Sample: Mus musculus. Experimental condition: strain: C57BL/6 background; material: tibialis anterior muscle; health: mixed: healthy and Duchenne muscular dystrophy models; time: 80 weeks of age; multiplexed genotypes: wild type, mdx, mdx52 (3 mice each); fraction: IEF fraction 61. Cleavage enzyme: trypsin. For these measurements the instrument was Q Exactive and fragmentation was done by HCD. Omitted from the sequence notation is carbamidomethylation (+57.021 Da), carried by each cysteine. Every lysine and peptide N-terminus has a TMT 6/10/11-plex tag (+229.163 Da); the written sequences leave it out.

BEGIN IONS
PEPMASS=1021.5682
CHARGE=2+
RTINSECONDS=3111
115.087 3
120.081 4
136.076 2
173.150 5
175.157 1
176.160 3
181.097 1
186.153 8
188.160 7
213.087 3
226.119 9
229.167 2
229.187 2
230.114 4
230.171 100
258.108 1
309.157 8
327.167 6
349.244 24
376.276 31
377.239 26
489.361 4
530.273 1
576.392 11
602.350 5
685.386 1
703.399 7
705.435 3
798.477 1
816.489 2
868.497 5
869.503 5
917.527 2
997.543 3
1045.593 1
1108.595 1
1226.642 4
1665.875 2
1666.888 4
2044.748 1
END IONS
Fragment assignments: 376.276 -> y1 | 489.361 -> y2 | 576.392 -> y3 | 705.435 -> y4 | 868.497 -> y5 | 997.543 -> y6 | 1226.642 -> y8 | 377.239 -> b1 | 602.350 -> b3 | 703.399 -> b4 | 816.489 -> b5 | 917.527 -> b6 | 1045.593 -> b7 | 685.386 -> b4-H2O | 798.477 -> b5-H2O | 349.244 -> a1 | 226.119 -> internal-PQ | 230.114 -> internal-QT | 258.108 -> internal-QE | 309.157 -> internal-PQT-H2O | 327.167 -> internal-PQT | 120.081 -> imm. F | 136.076 -> imm. Y | 230.171 -> whole tag
Leading candidate: FPQTITQEYESIK (99%)
PTMs: only the fixed ones; Monoisotopic mass: 2041.1138 Da; Bonds covered: 11 of 12; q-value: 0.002; Protein: Nebulin (Neb, A0A571BF58); Position in protein: 713-725; Organism: Mus musculus; Precursor neutral mass: 2041.122 Da; Peptide ends: one end was not made by the enzyme; Residues whose order the peaks leave open: P2-Q3